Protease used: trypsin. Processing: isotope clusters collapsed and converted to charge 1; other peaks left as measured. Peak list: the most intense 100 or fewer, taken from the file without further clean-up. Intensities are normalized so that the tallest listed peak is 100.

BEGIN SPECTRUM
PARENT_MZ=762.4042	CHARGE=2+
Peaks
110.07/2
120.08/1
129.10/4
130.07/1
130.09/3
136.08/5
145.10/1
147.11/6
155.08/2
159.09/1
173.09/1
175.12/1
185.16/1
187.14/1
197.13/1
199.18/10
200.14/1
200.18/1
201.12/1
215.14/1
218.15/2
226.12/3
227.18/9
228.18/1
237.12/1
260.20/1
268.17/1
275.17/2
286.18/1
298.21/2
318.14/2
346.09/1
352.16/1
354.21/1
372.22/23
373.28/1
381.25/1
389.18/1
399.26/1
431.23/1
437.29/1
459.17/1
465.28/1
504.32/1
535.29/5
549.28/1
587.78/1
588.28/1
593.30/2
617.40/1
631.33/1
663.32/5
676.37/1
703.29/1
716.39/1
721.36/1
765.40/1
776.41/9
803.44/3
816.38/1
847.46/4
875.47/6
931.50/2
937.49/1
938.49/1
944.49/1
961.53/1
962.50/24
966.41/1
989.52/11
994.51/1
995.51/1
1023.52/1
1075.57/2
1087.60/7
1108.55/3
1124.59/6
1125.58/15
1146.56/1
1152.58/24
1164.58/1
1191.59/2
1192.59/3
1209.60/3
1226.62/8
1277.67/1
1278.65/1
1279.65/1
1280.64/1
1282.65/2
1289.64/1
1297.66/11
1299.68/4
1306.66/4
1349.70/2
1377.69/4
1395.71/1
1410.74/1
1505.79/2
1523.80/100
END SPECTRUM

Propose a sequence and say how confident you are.
1) (pyro)-QIPDRPLWYPGAK, 99%

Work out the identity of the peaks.
  129.10 y1-18
  130.09 y1-17
  136.08 imm. Y
  147.11 y1
  159.09 imm. W
  197.13 a2
  200.14 y2-18
  201.12 y2-17
  218.15 y2
  226.12 internal PGA
  275.17 y3
  318.14 internal YPG
  354.21 y4-18
  372.22 y4
  389.18 internal YPGA
  535.29 y5
  593.30 b5
  721.36 y6
  765.40 internal PDRPLW
  803.44 b7
  931.50 y8
  961.53 a8
  989.52 b8
  1087.60 y9
  1124.59 a9
  1152.58 b9
  1278.65 a11
  1279.65 a11 isotope
  1280.64 a11 2nd isotope
  1282.65 y11-17
  1289.64 b11-17
  1299.68 y11
  1306.66 b11
  1349.70 a12
  1377.69 b12
  1523.80 p